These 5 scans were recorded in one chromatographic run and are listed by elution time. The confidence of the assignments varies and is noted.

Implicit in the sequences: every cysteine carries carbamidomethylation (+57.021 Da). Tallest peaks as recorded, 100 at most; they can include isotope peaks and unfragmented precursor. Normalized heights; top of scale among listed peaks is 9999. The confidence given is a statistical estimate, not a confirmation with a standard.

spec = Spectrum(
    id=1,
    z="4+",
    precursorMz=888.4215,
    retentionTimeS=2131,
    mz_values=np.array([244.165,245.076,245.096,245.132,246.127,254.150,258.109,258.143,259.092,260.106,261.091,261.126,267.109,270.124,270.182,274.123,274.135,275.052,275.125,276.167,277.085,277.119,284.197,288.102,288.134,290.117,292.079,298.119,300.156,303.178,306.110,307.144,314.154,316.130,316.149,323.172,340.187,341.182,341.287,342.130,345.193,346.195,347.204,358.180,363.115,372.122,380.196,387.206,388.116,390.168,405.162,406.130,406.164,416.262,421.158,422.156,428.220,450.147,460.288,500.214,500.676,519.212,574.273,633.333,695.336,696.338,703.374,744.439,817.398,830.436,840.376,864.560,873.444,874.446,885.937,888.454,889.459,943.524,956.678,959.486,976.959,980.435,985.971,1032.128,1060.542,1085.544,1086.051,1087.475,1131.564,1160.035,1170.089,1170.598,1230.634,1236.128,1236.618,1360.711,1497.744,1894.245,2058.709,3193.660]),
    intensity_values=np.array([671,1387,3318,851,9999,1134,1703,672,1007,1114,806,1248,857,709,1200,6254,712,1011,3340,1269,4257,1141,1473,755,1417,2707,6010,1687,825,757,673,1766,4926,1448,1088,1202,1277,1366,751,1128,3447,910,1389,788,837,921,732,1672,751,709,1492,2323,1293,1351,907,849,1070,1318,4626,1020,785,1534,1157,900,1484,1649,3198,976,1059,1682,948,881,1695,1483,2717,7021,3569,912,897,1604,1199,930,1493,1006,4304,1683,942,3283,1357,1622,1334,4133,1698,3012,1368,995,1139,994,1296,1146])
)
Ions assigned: 270.182 internal-GLV; 276.167 y2; 290.117 b3; 300.156 internal-VEA; 347.204 y3; 363.115 internal-AMC; 387.206 internal-CLI; 388.116 internal-M[Oxidation]EE-H2O; 390.168 internal-IM[Oxidation]E; 405.162 internal-MCL; 406.130 internal-M[Oxidation]EE; 422.156 a4; 450.147 b4; 460.288 y4; 519.212 internal-IM[Oxidation]EE; 703.374 y6; 817.398 y15++; 885.937 y16++; 959.486 y9; 976.959 y18-H2O++; 985.971 y18++; 1060.542 y10; 1087.475 b19-H2O++; 1131.564 y11; 1170.089 y22++; 1230.634 y12
Assignment: SAMCLIM[Oxidation]EEMGLVVEAHHHEVATAGQNEIATR (confidence 50%); else SAMCLIMEEM[Oxidation]GLVVEAHHHEVATAGQNEIATR (confidence 35%); else SAM[Oxidation]CLIMEEMGLVVEAHHHEVATAGQNEIATR (confidence 5%)
Too few site-determining ions to place the modification firmly.

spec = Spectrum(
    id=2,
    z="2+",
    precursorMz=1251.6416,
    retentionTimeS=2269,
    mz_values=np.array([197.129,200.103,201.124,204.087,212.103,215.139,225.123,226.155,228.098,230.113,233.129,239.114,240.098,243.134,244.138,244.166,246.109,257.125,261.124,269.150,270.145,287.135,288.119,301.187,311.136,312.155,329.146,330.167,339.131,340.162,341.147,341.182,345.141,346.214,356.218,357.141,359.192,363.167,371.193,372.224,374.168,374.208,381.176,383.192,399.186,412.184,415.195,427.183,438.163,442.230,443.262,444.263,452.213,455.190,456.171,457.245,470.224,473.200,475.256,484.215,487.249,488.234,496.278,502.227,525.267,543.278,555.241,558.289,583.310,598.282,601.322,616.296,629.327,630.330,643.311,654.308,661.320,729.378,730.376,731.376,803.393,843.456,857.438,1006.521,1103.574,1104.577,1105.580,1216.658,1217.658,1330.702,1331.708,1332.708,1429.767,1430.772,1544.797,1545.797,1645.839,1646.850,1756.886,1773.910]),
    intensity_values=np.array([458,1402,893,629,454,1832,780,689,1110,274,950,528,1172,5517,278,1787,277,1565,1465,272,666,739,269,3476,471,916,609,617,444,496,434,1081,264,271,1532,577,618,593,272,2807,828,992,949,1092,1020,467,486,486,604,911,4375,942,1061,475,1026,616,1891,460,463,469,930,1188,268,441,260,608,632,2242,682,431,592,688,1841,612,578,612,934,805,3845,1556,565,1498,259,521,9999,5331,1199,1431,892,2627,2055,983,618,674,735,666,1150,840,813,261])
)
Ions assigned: 200.103 internal-AQ; 201.124 internal-LS; 212.103 internal-QT-H2O; 215.139 a2; 225.123 b2-H2O; 226.155 y2-H2O; 228.098 internal-SSA-H2O; 230.113 internal-QT; 233.129 internal-PY-CO; 243.134 b2; 244.138 b2 isotope; 244.166 y2; 246.109 internal-SSA; 257.125 internal-QQ; 261.124 internal-PY; 287.135 internal-SAQ; 288.119 internal-TAD; 301.187 y3; 312.155 internal-ELS-H2O; 329.146 internal-DVN; 330.167 internal-ELS; 345.141 internal-QTD; 356.218 b3; 359.192 internal-LSSA; 372.224 y4; 374.168 internal-SSAQ; 374.208 internal-LPY; 415.195 internal-SAQQ; 442.230 internal-DVNL; 443.262 y5; 444.263 y5 isotope; 473.200 internal-QQTD; 475.256 internal-PYIT; 558.289 y6; 583.310 b6-H2O; 601.322 b6; 629.327 y7; 630.330 y7 isotope; 661.320 internal-PYITAD; 729.378 b7; 730.376 y8; 731.376 y8 isotope; 843.456 y9; 857.438 b8; 1006.521 y10; 1103.574 y11; 1104.577 y11 isotope; 1105.580 y11 2nd isotope; 1216.658 y12; 1217.658 y12 isotope; 1330.702 y13; 1331.708 y13 isotope; 1332.708 y13 2nd isotope; 1429.767 y14; 1430.772 y14 isotope; 1544.797 y15; 1545.797 y15 isotope; 1645.839 y16; 1646.850 y16 isotope; 1756.886 y17-NH3; 1773.910 y17
Assignment: IELSSAQQTDVNLPYITADAAGPK (confidence 99%)
PTMs: none; Source protein: Chaperone protein DnaK (dnaK, A0AAW4BBY5); Taxon: Vibrio anguillarum

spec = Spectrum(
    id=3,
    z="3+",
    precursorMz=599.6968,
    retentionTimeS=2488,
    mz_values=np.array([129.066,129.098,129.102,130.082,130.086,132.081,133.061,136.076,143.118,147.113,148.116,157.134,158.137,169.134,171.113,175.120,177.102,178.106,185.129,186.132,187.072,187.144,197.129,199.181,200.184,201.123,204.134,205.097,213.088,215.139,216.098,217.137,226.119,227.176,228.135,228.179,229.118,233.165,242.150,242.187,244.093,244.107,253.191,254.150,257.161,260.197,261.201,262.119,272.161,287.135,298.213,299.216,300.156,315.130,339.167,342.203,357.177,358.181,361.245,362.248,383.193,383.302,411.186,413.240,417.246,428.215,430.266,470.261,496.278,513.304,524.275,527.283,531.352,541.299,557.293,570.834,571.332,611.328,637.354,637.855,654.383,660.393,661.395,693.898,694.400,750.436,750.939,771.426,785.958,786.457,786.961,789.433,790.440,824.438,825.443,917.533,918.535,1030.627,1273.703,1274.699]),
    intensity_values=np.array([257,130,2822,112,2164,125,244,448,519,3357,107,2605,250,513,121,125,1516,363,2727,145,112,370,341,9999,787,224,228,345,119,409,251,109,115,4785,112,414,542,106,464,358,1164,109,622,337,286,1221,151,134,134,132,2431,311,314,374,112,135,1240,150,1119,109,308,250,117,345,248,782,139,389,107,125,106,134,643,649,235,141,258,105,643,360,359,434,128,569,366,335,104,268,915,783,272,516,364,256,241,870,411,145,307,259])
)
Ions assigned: 129.102 y1-H2O; 130.086 y1-NH3; 143.118 internal-GI-CO; 147.113 y1; 148.116 y1 isotope; 171.113 internal-GI; 187.072 internal-EG; 187.144 internal-IT-CO; 197.129 internal-IT-H2O; 199.181 a2; 200.184 a2 isotope; 201.123 internal-ID-CO; 215.139 internal-IT; 216.098 internal-DQ-CO; 227.176 b2; 228.179 b2 isotope; 229.118 internal-ID; 242.150 internal-QL; 242.187 y2-H2O; 244.093 internal-DQ; 254.150 internal-GIT-H2O; 260.197 y2; 261.201 y2 isotope; 272.161 internal-GIT; 298.213 b3; 299.216 b3 isotope; 342.203 internal-LID; 357.177 internal-IDQ; 358.181 internal-IDQ isotope; 361.245 y3; 362.248 y3 isotope; 413.240 internal-ALID; 470.261 internal-LIDQ; 531.352 y5; 570.834 y10-H2O++; 571.332 y10-NH3++; 637.354 y11++; 637.855 y11++ isotope; 660.393 y6; 661.395 y6 isotope; 693.898 y12++; 694.400 y12++ isotope; 750.436 y13++; 750.939 y13++ isotope; 771.426 y7-H2O; 785.958 y14++; 786.457 y14++ isotope; 786.961 y14++ 2nd isotope; 789.433 y7; 790.440 y7 isotope; 917.533 y8; 918.535 y8 isotope; 1273.703 y11; 1274.699 y11 isotope
Assignment: LLALIDQLKEEGITIK (confidence 99%)
PTMs: none; Source protein: Diaminopimelate decarboxylase (lysA, A0A289G8M2); Taxon: Vibrio anguillarum
Another precursor seems to contribute: IADQLVVGGGIANTFIAAAGHNVGK, 4+, precursor 599.08. Ions: 185.129 b2; 204.134 y2; 300.156 b3; 417.246 y4; 428.215 b4; 541.299 b5; 611.328 y6; 824.438 y9

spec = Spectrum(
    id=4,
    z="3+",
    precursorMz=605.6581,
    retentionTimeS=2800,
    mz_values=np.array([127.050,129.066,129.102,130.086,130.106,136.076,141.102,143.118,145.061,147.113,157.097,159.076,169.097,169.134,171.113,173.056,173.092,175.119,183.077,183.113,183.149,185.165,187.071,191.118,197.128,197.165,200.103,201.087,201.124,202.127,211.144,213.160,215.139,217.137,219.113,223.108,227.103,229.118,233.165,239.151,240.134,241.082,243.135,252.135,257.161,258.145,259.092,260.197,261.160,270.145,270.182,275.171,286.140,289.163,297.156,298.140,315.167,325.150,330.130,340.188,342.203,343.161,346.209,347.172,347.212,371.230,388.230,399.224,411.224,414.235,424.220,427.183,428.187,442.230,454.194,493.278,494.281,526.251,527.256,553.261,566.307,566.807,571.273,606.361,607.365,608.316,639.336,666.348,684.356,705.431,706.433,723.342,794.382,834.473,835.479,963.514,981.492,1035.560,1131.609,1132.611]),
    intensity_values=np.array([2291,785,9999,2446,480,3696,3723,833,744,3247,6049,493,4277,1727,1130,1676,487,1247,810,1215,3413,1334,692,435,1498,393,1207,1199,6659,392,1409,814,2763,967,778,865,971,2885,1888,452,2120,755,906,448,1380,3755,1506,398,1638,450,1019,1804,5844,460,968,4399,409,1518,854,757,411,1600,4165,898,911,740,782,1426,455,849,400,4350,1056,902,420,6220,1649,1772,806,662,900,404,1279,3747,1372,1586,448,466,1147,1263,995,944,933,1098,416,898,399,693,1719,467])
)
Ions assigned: 129.102 y1-H2O; 130.086 y1-NH3; 130.106 y1-H2O isotope; 145.061 a2; 147.113 y1; 173.056 b2; 257.161 y2-H2O; 258.145 a3; 270.182 internal-LGV; 275.171 y2; 286.140 b3; 298.140 internal-PAE; 315.167 a4; 325.150 b4-H2O; 330.130 internal-AEE; 340.188 internal-EIP; 342.203 internal-VEI; 343.161 b4; 346.209 y3; 347.172 internal-FAQ; 347.212 y3 isotope; 399.224 internal-LGVE; 411.224 internal-EIPA; 414.235 a5; 424.220 b5-H2O; 427.183 internal-PAEE; 428.187 internal-PAEE isotope; 442.230 b5; 493.278 y4; 494.281 y4 isotope; 526.251 internal-PAEEV; 527.256 internal-PAEEV isotope; 553.261 b6-H2O; 566.307 y10++; 566.807 y10++ isotope; 571.273 b6; 639.336 internal-PAEEVI; 666.348 b7-H2O; 684.356 b7; 705.431 y6; 706.433 y6 isotope; 834.473 y7; 835.479 y7 isotope; 963.514 y8; 981.492 b10; 1131.609 y10; 1132.611 y10 isotope
Assignment: GDLGVEIPAEEVIFAQK (confidence 99%)
PTMs: none; Source protein: Pyruvate kinase (pykF, A0A289G957); Taxon: Vibrio anguillarum

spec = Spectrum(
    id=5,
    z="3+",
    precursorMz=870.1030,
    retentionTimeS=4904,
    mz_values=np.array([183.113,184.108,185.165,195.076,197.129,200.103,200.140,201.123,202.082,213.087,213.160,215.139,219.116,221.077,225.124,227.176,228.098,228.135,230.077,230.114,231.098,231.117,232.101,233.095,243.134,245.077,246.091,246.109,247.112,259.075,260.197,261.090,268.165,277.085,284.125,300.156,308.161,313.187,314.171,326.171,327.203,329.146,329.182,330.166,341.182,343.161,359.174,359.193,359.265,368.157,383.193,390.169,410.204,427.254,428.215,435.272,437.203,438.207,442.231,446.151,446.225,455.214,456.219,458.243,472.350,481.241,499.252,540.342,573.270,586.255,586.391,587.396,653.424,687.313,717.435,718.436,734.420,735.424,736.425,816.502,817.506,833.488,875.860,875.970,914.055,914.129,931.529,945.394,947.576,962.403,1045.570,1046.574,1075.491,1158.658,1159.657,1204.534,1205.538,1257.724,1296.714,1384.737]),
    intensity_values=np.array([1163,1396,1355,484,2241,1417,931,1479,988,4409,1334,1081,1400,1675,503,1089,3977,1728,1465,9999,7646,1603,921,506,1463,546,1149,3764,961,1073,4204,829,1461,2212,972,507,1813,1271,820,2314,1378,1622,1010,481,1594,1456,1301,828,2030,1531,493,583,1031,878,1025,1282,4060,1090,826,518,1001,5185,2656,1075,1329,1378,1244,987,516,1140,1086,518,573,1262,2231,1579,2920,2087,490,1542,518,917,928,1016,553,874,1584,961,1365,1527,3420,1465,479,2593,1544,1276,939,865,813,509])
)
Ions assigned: 228.098 b3-H2O; 246.109 b3; 247.112 b3 isotope; 260.197 y2; 327.203 internal-VLN; 329.146 internal-NDV; 341.182 b4-H2O; 343.161 internal-LND; 359.174 internal-MNL; 359.193 b4; 359.265 y3; 390.169 internal-IEM[Oxidation]; 428.215 b5-H2O; 442.231 internal-VLND; 446.151 internal-SNDE; 446.225 b5; 458.243 internal-VMNL; 472.350 y4; 499.252 b6-H2O; 586.391 y5; 587.396 y5 isotope; 717.435 y6; 718.436 y6 isotope; 816.502 y7; 817.506 y7 isotope; 931.529 y8; 962.403 b10; 1045.570 y9; 1046.574 y9 isotope; 1075.491 b11; 1158.658 y10; 1159.657 y10 isotope; 1204.534 b12; 1205.538 b12 isotope; 1257.724 y11
Assignment: SGTLSASNDEIEM[Oxidation]VLNDVMNLVLK (confidence 99%)
PTMs: oxidation on M13

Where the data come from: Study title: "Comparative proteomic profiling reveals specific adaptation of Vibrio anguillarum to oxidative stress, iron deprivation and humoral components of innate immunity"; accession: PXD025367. This sample is of Vibrio anguillarum origin. The protease here was trypsin. Precursors were fragmented using HCD; instrument: Q Exactive.